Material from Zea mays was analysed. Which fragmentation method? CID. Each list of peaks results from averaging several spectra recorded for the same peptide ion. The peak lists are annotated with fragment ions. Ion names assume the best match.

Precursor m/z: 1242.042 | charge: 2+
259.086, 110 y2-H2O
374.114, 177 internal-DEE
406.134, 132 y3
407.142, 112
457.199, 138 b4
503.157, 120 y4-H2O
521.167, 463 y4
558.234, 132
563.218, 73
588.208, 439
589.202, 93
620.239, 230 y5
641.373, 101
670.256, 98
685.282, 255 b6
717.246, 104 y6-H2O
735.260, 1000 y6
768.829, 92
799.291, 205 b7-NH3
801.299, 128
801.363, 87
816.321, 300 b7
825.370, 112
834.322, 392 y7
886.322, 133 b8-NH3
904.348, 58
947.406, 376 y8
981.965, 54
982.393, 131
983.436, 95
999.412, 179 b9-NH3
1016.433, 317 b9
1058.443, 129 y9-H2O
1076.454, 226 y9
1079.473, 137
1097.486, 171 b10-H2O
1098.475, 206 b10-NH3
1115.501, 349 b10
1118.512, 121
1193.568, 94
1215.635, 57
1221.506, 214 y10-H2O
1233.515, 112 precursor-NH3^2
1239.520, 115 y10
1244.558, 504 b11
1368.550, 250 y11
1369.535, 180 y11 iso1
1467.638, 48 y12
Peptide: VNQDNNMSLVEYELVDVDEEE (confidence 99%)
Formula: C103H159N25O44S
Monoisotopic mass: 2482.0693 Da
Matched intensity: 76%